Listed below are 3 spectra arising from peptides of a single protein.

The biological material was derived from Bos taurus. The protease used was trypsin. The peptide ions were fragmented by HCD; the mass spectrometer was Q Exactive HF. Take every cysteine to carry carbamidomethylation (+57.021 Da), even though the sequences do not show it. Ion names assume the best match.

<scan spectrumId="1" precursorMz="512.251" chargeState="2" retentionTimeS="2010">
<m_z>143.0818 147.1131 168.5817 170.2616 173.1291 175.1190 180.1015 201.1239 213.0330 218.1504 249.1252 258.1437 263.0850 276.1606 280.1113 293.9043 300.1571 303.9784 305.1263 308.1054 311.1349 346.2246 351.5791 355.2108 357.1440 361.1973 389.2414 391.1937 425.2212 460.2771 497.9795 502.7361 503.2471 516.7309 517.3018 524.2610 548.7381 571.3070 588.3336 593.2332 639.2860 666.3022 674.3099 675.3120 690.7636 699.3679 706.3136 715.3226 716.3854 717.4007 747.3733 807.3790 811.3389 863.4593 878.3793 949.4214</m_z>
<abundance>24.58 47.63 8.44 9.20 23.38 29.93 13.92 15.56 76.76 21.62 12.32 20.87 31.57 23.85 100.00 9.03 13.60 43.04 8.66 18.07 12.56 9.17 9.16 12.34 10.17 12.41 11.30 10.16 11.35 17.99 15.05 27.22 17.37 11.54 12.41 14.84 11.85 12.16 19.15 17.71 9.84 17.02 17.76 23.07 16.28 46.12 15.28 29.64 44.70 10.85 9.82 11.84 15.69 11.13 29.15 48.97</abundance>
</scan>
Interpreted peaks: 147.1131 [y1], 258.1437 [y2-H2O], 276.1606 [y2], 280.1113 [a2], 308.1054 [b2], 389.2414 [y3], 460.2771 [y4], 503.2471 [prec-H2O^2], 571.3070 [y5-NH3], 588.3336 [y5], 699.3679 [y6-NH3], 716.3854 [y6], 863.4593 [y7]
Candidate sequences:
#1 CFQQALEK: 99%
Likely interfering peptide: AAADLM[Oxidation]AYCEAHAK, charge 3, m/z 513.23; its peaks: 143.0818 [b2], 218.1504 [y2], 355.2108 [y3], 715.3226 [y6], 878.3793 [y7], 949.4214 [y8]

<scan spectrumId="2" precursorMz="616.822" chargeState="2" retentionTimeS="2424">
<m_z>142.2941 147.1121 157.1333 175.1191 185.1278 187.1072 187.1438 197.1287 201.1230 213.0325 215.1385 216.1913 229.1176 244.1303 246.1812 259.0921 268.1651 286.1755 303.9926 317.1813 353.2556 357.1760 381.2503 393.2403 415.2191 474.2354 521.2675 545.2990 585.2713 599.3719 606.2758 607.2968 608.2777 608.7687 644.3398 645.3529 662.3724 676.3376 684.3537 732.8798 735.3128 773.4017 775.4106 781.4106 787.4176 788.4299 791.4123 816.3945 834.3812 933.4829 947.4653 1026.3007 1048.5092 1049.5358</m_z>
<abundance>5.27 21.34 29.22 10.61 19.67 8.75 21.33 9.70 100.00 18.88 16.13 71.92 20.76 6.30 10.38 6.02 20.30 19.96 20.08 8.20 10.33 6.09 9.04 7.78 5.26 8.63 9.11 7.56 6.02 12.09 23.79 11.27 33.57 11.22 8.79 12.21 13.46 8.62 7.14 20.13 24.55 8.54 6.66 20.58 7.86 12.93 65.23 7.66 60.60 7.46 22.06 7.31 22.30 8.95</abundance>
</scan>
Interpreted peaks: 147.1121 [y1], 157.1333 [a2], 185.1278 [b2], 244.1303 [y2-H2O], 268.1651 [b3-H2O], 286.1755 [b3], 381.2503 [b4-H2O], 474.2354 [y8^2], 606.2758 [y5], 735.3128 [y6], 834.3812 [y7], 947.4653 [y8], 1048.5092 [y9]
Candidate sequences:
#1 ALTIVESEQDK: 99%

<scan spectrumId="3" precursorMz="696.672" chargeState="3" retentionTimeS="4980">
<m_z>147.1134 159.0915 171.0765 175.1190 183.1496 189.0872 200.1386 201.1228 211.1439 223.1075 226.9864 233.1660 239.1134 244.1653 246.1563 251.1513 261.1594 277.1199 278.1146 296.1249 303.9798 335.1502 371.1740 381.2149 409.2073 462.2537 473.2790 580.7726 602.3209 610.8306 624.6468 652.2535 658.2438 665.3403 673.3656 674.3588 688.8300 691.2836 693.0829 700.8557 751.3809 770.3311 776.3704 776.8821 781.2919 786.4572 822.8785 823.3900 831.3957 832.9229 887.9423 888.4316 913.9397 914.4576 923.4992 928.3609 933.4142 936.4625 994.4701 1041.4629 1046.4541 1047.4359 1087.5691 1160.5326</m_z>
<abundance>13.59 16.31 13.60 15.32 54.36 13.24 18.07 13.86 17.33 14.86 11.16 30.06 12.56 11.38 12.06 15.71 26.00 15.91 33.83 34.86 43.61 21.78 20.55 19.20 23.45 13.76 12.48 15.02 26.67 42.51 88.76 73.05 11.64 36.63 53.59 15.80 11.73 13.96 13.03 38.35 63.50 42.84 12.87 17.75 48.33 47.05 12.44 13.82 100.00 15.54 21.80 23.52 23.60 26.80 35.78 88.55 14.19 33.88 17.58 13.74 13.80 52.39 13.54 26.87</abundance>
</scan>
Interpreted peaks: 159.0915 [Imm-W], 175.1190 [y1], 189.0872 [a2], 296.1249 [b3-H2O], 371.1740 [int(PLC)], 409.2073 [b4-H2O], 462.2537 [y8^2], 473.2790 [y4], 602.3209 [y5], 624.6468 [y16^3], 665.3403 [y11^2], 673.3656 [y6], 700.8557 [y12^2], 751.3809 [y13^2], 786.4572 [y7], 822.8785 [y14-NH3^2], 831.3957 [y14^2], 887.9423 [y15^2], 923.4992 [y8], 936.4625 [y16^2]
Candidate sequences:
#1 ESPLCTAGWYHLAEAQVR: 99%

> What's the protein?
Superkiller complex protein 3 (SKIC3, A0A3Q1M8Y4).